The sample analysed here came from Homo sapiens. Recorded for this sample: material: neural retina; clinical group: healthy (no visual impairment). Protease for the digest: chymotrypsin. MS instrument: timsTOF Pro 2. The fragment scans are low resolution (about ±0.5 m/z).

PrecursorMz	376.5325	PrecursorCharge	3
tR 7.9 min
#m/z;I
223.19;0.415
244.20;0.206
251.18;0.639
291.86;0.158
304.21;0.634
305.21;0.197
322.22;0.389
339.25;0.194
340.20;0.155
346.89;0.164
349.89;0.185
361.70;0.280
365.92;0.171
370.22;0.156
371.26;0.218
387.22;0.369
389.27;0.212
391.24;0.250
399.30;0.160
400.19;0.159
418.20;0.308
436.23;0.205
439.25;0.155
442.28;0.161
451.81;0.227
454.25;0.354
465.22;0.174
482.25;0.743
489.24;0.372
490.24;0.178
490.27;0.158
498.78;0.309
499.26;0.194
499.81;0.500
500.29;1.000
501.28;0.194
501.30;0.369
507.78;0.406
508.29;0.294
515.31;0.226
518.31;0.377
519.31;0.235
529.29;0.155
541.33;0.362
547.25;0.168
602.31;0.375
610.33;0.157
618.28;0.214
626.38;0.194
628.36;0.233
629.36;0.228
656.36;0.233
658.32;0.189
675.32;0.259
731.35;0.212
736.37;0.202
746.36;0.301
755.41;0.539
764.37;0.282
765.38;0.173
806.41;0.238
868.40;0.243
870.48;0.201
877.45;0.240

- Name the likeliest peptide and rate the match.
  HLAC(cam)KEEKL
Confidence in the match: secure

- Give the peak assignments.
  223.19 -> a2, 251.18 -> b2, 304.21 -> b3-H2O, 322.22 -> b3, 370.22 -> b6 2+, 371.26 -> y3-H2O, 389.27 -> y3, 439.25 -> y7 2+, 482.25 -> b4, 498.78 -> b8 2+, 518.31 -> y4, 610.33 -> b5, 806.41 -> y6, 868.40 -> b7, 877.45 -> y7